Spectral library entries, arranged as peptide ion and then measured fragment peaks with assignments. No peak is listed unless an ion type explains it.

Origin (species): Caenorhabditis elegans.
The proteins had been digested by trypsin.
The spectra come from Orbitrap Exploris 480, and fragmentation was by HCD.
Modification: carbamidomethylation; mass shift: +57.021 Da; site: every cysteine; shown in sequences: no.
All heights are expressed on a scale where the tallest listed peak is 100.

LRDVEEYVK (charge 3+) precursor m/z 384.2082
-----
m/z 129.101 intensité 65 (y1-H2O),
m/z 130.086 intensité 56 (y1-NH3),
m/z 136.075 intensité 81 (Imm-Y),
m/z 147.112 intensité 97 (y1),
m/z 193.112 intensité 29 (b3²⁺),
m/z 246.180 intensité 52 (y2),
m/z 253.166 intensité 23 (b2-NH3),
m/z 270.189 intensité 9 (b2),
m/z 307.170 intensité 11 (b5²⁺),
m/z 456.292 intensité 37 (a4),
m/z 484.284 intensité 100 (b4),
m/z 510.259 intensité 16 (y8-H2O²⁺),
m/z 519.267 intensité 10 (y8²⁺),
m/z 520.273 intensité 24 (y4-H2O),
m/z 585.332 intensité 11 (a5),
m/z 613.325 intensité 44 (b5),
m/z 649.312 intensité 39 (y5-H2O),
m/z 667.326 intensité 21 (y5),
m/z 742.372 intensité 13 (b6)
-----
Confidence: confident

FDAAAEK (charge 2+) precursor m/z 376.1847
-----
m/z 120.080 intensité 100 (Imm-F),
m/z 129.101 intensité 5 (y1-H2O),
m/z 130.086 intensité 3 (y1-NH3),
m/z 143.081 intensité 2 (AA internal),
m/z 147.112 intensité 5 (y1),
m/z 159.075 intensité 1 (DA-CO internal),
m/z 187.070 intensité 2 (DA internal),
m/z 201.086 intensité 2 (AE internal),
m/z 258.107 intensité 5 (DAA internal),
m/z 258.143 intensité 4 (y2-H2O),
m/z 263.102 intensité 5 (b2),
m/z 276.154 intensité 5 (y2),
m/z 329.142 intensité 4 (DAAA internal),
m/z 347.191 intensité 6 (y3),
m/z 418.227 intensité 6 (y4),
m/z 489.263 intensité 9 (y5),
m/z 586.281 intensité 2 (y6-H2O),
m/z 587.265 intensité 2 (y6-NH3),
m/z 604.290 intensité 37 (y6)
-----
Confidence: confident

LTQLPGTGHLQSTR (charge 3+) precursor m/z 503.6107
-----
m/z 127.086 intensité 3 (PG-CO internal),
m/z 155.081 intensité 10 (PG internal),
m/z 175.118 intensité 16 (y1),
m/z 187.143 intensité 19 (a2),
m/z 197.127 intensité 17 (b2-H2O),
m/z 215.138 intensité 10 (b2),
m/z 230.112 intensité 14 (TQ internal),
m/z 325.184 intensité 16 (b3-H2O),
m/z 343.198 intensité 8 (b3),
m/z 363.199 intensité 5 (y3),
m/z 441.235 intensité 4 (y8-H2O²⁺),
m/z 450.230 intensité 9 (y8²⁺),
m/z 478.745 intensité 17 (y9²⁺),
m/z 491.253 intensité 10 (y4),
m/z 518.268 intensité 9 (y10-H2O²⁺),
m/z 527.271 intensité 100 (y10²⁺),
m/z 583.816 intensité 18 (y11²⁺),
m/z 604.338 intensité 12 (y5),
m/z 639.329 intensité 12 (y12-NH3²⁺),
m/z 741.404 intensité 5 (y6),
m/z 798.423 intensité 9 (y7),
m/z 899.454 intensité 5 (y8),
m/z 956.473 intensité 7 (y9),
m/z 1053.540 intensité 25 (y10)
-----
Confidence: confident

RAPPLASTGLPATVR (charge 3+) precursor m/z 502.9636
-----
m/z 163.103 intensité 4 (b3²⁺),
m/z 175.118 intensité 30 (y1),
m/z 211.628 intensité 9 (b4²⁺),
m/z 228.145 intensité 5 (b2),
m/z 272.164 intensité 32 (y5²⁺),
m/z 274.187 intensité 4 (y2),
m/z 303.690 intensité 8 (b6²⁺),
m/z 325.197 intensité 7 (b3),
m/z 338.199 intensité 10 (b7-H2O²⁺),
m/z 375.234 intensité 6 (y3),
m/z 417.232 intensité 13 (b9-H2O²⁺),
m/z 446.269 intensité 7 (y4),
m/z 526.298 intensité 4 (y5-NH3),
m/z 535.333 intensité 30 (b5),
m/z 543.322 intensité 100 (y5),
m/z 578.372 intensité 7 (a6),
m/z 606.369 intensité 25 (b6),
m/z 656.408 intensité 7 (y6),
m/z 675.389 intensité 9 (b7-H2O),
m/z 693.401 intensité 5 (b7),
m/z 713.427 intensité 21 (y7),
m/z 814.477 intensité 7 (y8),
m/z 833.462 intensité 5 (b9-H2O),
m/z 851.469 intensité 29 (b9),
m/z 901.512 intensité 9 (y9),
m/z 936.558 intensité 7 (a10),
m/z 964.558 intensité 6 (b10)
-----
Confidence: confident

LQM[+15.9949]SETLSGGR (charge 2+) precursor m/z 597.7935
-----
m/z 175.118 intensité 6 (y1),
m/z 214.153 intensité 4 (a2),
m/z 225.122 intensité 20 (b2-NH3),
m/z 235.074 intensité 4 (M[+15.9949]S internal),
m/z 242.149 intensité 74 (b2),
m/z 276.099 intensité 7 (QM[+15.9949] internal),
m/z 289.160 intensité 18 (y3),
m/z 359.168 intensité 4 (y4-NH3),
m/z 376.192 intensité 38 (y4),
m/z 389.180 intensité 6 (b3),
m/z 394.698 intensité 4 (y8-H2O²⁺),
m/z 468.217 intensité 6 (y9-H2O²⁺),
m/z 477.220 intensité 8 (y9²⁺),
m/z 489.276 intensité 18 (y5),
m/z 532.242 intensité 46 (y10-H2O²⁺),
m/z 541.251 intensité 7 (y10²⁺),
m/z 588.231 intensité 4 (b5-NH3),
m/z 588.784 intensité 4 (prec-H2O²⁺),
m/z 589.285 intensité 4 (prec-H2O²⁺ iso1),
m/z 590.322 intensité 47 (y6),
m/z 719.366 intensité 22 (y7),
m/z 788.389 intensité 7 (y8-H2O),
m/z 806.396 intensité 88 (y8),
m/z 889.432 intensité 82 (y9-CH4SO),
m/z 935.416 intensité 7 (y9-H2O),
m/z 953.432 intensité 100 (y9),
m/z 1064.469 intensité 11 (y10-NH3)
-----
Confidence: confident

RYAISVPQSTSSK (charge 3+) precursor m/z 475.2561
-----
m/z 129.102 intensité 63 (y1-H2O),
m/z 130.086 intensité 27 (y1-NH3),
m/z 136.075 intensité 28 (Imm-Y),
m/z 147.112 intensité 38 (y1),
m/z 216.096 intensité 30 (QS internal),
m/z 226.116 intensité 26 (PQ internal),
m/z 367.685 intensité 100 (y7²⁺),
m/z 391.203 intensité 23 (b3),
m/z 422.219 intensité 19 (y4),
m/z 509.251 intensité 41 (y5),
m/z 573.312 intensité 66 (b5-H2O),
m/z 591.320 intensité 96 (b5),
m/z 620.283 intensité 34 (y6-NH3),
m/z 637.318 intensité 45 (y6),
m/z 662.397 intensité 63 (a6),
m/z 690.388 intensité 55 (b6),
m/z 734.360 intensité 91 (y7)
-----
Confidence: confident